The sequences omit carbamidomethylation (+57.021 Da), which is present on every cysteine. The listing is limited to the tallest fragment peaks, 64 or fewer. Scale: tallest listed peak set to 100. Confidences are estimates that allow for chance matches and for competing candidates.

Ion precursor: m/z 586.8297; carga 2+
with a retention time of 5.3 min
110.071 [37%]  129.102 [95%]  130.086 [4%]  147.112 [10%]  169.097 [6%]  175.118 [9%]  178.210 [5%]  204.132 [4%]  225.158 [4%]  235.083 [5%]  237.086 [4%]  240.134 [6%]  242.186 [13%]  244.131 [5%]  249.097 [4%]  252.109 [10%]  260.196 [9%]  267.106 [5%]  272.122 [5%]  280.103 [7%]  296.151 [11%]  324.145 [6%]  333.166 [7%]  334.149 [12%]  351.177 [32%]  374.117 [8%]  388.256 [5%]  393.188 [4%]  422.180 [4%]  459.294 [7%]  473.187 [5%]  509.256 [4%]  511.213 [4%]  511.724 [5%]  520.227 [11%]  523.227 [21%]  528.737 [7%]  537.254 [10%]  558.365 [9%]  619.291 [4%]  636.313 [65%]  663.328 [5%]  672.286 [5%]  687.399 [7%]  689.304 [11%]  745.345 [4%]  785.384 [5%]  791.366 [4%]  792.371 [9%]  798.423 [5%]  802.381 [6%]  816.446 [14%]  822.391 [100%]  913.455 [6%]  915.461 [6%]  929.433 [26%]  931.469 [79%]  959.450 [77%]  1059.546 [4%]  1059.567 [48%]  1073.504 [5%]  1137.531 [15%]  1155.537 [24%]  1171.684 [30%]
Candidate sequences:
- LKDEEVAQLK: confident, 99%
Mods: none
Elemental formula: C51H89N13O18
Mass error: -0.0 ppm
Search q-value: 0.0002
Measured neutral mass: 1171.645 Da
Stretches of unproven order: none
Ion assignments:
  129.102 y1-H2O
  130.086 y1-NH3
  147.112 y1
  225.158 b2-NH3
  242.186 b2
  260.196 y2
  374.117 internal DEE
  388.256 y3
  459.294 y4
  473.187 internal DEEV
  558.365 y5
  687.399 y6
  798.423 y7-H2O
  816.446 y7
  913.455 b8
  931.469 y8
  1059.567 y9

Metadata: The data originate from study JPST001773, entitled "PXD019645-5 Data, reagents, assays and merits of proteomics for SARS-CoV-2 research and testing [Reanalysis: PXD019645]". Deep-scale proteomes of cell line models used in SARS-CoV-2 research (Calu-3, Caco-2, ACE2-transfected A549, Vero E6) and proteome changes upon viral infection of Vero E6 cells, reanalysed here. Enzyme used for proteolysis: trypsin. Tandem mass spectra were obtained on Orbitrap Fusion Lumos.